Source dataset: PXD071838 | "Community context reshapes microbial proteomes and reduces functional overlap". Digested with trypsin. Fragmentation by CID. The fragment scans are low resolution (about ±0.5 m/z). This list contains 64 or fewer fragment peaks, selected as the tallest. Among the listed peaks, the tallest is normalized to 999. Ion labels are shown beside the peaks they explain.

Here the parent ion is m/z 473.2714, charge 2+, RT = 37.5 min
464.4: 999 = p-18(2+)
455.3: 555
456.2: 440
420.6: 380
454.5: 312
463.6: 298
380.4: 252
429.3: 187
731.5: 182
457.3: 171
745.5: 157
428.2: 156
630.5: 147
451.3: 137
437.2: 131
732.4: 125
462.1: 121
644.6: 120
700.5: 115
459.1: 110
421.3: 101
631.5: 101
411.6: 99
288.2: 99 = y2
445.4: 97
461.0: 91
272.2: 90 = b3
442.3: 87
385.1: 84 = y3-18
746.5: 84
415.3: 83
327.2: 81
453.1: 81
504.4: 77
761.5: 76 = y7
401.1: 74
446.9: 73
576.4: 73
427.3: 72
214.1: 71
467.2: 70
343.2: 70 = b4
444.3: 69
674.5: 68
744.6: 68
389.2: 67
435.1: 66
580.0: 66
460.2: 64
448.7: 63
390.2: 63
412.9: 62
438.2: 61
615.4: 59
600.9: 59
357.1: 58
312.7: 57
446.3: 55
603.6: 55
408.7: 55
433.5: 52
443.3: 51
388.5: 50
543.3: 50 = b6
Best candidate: LASALSDIR
Posterior probability: 98%
Mods: none
Theoretical neutral mass: 944.5291 Da
Error: -0.9 ppm
Explained intensity: 18%
From protein: Arginine/lysine/ornithine decarboxylase (SAMN02745229_00756, A0A1M5UVA0)
Precursor neutral mass: 944.528 Da
Order not shown by the fragments: L1-A2, L5-S6, I8-R9